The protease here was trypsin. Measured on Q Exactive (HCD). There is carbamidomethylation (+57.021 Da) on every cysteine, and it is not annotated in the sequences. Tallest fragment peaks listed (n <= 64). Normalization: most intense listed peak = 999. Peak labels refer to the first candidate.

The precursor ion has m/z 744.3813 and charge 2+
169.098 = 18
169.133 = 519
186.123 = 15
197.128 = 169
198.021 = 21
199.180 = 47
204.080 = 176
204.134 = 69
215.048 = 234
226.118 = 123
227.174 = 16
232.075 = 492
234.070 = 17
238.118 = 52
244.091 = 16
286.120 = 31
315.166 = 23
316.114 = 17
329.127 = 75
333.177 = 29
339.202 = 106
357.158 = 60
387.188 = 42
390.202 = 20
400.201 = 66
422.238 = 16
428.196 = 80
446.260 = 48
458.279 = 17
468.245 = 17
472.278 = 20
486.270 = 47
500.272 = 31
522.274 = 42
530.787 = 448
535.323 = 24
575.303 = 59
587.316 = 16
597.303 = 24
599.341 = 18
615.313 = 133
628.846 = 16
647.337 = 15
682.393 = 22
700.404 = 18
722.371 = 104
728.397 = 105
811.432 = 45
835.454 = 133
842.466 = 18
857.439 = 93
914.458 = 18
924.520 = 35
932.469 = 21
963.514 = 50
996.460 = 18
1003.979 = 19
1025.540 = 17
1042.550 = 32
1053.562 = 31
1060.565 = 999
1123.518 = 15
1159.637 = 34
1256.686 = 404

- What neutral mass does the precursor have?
  The neutral mass is 1486.748 Da, from (m/z − 1.00728) × 2.

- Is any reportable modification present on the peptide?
  No.

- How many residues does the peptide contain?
  Residues: 13.

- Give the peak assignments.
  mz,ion
169.133,int(PV-CO)
186.123,y2-H2O
197.128,int(PV)
204.080,a2
204.134,y2
226.118,int(PQ)
232.075,b2
315.166,y3-H2O
329.127,b3
333.177,y3
339.202,int(PQL)
357.158,int(CPV)
390.202,int(LFE)
400.201,a4
422.238,int(PVPQ)
428.196,b4
446.260,y4
486.270,int(PQLF)
522.274,y9-NH3^2
530.787,y9^2
535.323,int(PVPQL)
575.303,y5
615.313,int(PQLFE)
628.846,y11^2
682.393,int(PVPQLF)
722.371,y6
728.397,int(PQLFEI)
835.454,y7
963.514,y8
1042.550,y9-H2O
1060.565,y9
1159.637,y10
1256.686,y11

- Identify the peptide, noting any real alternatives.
  1) ACPVPQLFEIEGK - 0.99

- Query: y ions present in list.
  y2, y3, y4, y5, y6, y7, y8, y9, y10 and y11.

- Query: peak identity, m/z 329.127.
  m/z 329.127 = b3; the first 3 residues (ACP), charge 1+.